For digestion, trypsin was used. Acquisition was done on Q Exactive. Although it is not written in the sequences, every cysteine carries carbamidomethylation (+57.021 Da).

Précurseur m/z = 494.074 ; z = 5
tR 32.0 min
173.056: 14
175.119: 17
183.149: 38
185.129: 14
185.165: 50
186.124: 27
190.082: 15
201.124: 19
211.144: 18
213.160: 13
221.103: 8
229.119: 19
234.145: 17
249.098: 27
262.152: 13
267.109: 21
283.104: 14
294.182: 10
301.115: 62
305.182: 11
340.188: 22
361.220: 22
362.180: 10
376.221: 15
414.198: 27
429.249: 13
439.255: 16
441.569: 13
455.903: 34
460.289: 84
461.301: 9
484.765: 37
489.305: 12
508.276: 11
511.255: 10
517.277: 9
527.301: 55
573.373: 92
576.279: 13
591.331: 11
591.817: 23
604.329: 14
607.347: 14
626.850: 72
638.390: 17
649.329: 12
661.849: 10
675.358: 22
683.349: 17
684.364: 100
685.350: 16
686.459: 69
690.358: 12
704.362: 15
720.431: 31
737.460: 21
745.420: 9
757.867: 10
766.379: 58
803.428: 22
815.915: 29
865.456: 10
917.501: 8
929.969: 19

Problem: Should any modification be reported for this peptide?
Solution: No reportable modification.

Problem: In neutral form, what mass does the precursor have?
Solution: Computed: 2465.334 Da. Method: (m/z − 1.00728) × 5.

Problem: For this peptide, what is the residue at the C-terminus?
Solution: The residue is lysine (K).

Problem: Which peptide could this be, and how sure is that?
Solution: VLGKPIEVVYADHQNKADIAASK, secure, 99%

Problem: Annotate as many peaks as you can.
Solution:
- 185.165: a(2)+
- 213.160: b(2)+
- 234.145: y(2)+
- 305.182: y(3)+
- 340.188: internal PIE
- 376.221: y(4)+
- 439.255: internal PIEV
- 489.305: y(5)+
- 511.255: y(14)+++
- 517.277: b(14)+++
- 591.817: y(11)++
- 604.329: y(6)+
- 649.329: y(12)++
- 675.358: y(7)+
- 690.358: y(19)+++
- 720.431: b(7)-NH3+
- 737.460: b(7)+
- 757.867: y(14)-NH3++
- 766.379: y(14)++
- 815.915: y(15)++
- 865.456: y(16)++
- 917.501: y(9)+
- 929.969: y(17)++

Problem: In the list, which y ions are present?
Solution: y2, y3, y4, y5, y6, y7, y9, y11, y12, y14, y15, y16, y17 and y19.

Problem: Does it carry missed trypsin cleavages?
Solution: Cleavage did not occur after K16; the total is 1.

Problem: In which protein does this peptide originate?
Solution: Branched-chain amino acid ABC transporter, periplasmic branched-chain amino acid-binding protein (DM43_5982, A0AA88Z7J6, Burkholderia cepacia), residues 64 to 86; number of other genes with the same peptide: 12.